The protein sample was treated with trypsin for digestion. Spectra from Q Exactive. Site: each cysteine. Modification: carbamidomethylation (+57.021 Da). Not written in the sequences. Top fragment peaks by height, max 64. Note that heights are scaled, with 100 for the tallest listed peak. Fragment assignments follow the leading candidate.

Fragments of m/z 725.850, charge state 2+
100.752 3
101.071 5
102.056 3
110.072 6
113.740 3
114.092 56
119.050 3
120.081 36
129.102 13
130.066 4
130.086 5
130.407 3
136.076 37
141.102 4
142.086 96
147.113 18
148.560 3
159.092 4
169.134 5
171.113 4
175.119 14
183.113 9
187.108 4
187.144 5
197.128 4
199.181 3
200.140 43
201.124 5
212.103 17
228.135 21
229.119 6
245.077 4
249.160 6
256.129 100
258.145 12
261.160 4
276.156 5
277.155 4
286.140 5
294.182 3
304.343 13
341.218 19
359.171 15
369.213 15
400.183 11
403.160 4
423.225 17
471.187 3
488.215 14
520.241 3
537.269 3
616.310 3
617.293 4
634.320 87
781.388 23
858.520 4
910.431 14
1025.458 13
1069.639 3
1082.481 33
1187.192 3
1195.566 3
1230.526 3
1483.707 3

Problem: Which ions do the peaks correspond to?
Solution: 147.113 = y1, 276.156 = y2, 423.225 = y3, 537.269 = y4, 634.320 = y5, 781.388 = y6, 910.431 = y7, 1025.458 = y8, 1082.481 = y9, 1195.566 = y10, 142.086 = b1, 256.129 = b2, 369.213 = b3, 129.102 = y1-H2O, 130.086 = y1-NH3, 258.145 = y2-H2O, 520.241 = y4-NH3, 616.310 = y5-H2O, 617.293 = y5-NH3, 114.092 = a1, 228.135 = a2, 341.218 = a3, 171.113 = internal LG, 212.103 = internal PN, 245.077 = internal DE, 286.140 = internal LGD, 359.171 = internal FPN, 400.183 = internal NLGD, 488.215 = internal EFPN, 102.056 = imm. E, 120.081 = imm. F

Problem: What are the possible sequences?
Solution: (ac)-VNLGDEFPNFEK - high, 99%

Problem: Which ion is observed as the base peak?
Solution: At m/z 256.129: b2, corresponding to the first 2 residues (VN), charge 1+.

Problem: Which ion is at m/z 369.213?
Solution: m/z: 369.213 | Ion: b3 | Description: the first 3 residues (VNL), charge 1+

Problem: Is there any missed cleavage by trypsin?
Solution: It has none.

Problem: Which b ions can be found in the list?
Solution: b1, b2 and b3.